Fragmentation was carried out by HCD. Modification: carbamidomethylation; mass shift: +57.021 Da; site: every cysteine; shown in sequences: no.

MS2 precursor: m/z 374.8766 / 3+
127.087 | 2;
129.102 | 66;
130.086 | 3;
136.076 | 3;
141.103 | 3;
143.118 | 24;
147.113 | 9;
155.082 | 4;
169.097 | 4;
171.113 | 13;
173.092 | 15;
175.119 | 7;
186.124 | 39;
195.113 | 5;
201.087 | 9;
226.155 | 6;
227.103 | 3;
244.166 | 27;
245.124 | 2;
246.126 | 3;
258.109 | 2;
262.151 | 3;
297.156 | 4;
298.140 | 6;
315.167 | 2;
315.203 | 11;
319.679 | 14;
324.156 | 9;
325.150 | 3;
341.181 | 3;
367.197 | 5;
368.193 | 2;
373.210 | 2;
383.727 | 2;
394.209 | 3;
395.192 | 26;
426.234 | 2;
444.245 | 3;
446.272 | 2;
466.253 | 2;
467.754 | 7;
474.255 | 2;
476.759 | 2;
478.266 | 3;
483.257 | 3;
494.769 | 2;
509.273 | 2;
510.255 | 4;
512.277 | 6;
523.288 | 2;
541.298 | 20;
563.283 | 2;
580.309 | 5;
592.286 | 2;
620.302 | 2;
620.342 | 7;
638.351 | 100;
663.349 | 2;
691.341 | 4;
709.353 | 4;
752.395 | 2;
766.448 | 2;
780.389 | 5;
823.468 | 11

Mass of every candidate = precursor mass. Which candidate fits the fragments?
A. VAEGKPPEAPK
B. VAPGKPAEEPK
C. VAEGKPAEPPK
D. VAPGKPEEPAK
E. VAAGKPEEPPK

(A)

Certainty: 99%
Annotated peaks: 129.102 [y1-H2O], 130.086 [y1-NH3], 141.103 [AP-CO internal], 143.118 [a2], 147.113 [y1], 169.097 [AP internal], 171.113 [b2], 173.092 [AE-CO internal], 186.124 [GK internal], 195.113 [PP internal], 201.087 [AE internal], 226.155 [y2-H2O], 227.103 [PE internal], 244.166 [y2], 258.109 [AEG internal], 262.151 [y5-H2O^2], 297.156 [EGK-H2O internal], 298.140 [PEA internal], 315.167 [EGK internal], 315.203 [y3], 319.679 [y6^2], 324.156 [PPE internal], 383.727 [y7^2], 395.192 [PPEA internal], 426.234 [y4-H2O], 444.245 [y4], 467.754 [y9-H2O^2], 476.759 [y9^2], 512.277 [y10^2], 523.288 [y5-H2O], 541.298 [y5], 620.342 [y6-H2O], 638.351 [y6], 766.448 [y7], 823.468 [y8]